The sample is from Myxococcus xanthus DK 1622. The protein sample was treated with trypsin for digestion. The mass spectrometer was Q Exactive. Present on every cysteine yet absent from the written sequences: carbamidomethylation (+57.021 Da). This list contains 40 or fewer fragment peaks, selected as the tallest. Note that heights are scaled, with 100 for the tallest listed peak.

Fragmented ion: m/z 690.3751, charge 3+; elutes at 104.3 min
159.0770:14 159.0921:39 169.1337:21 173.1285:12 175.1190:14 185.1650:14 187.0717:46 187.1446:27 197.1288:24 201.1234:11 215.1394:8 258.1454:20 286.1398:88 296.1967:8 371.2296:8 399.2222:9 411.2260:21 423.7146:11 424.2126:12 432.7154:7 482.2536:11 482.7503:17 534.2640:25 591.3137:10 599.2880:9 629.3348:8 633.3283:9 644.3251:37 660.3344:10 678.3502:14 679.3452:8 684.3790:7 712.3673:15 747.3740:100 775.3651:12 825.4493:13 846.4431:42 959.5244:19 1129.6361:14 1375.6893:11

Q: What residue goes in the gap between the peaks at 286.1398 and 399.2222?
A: Spacing 113.0824 -> leucine or isoleucine (L/I), residue mass 113.0841.

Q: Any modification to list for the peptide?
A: No modification to report.

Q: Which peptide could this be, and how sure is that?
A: GEVIPVVDMGLLVGGVSQGSR (prob. 0.99)

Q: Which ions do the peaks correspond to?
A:
m/z 159.0770: a2
m/z 169.1337: int. PV-CO
m/z 175.1190: y1
m/z 187.0717: b2
m/z 197.1288: int. PV
m/z 258.1454: a3
m/z 286.1398: b3
m/z 296.1967: int. PVV
m/z 371.2296: a4
m/z 399.2222: b4
m/z 411.2260: int. PVVD
m/z 534.2640: y5
m/z 599.2880: int. PVVDMG
m/z 633.3283: y6
m/z 679.3452: y14-H2O(2+)
m/z 747.3740: y8
m/z 846.4431: y9
m/z 959.5244: y10
m/z 1129.6361: y12
m/z 1375.6893: y14

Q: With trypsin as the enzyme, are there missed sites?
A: No site was missed.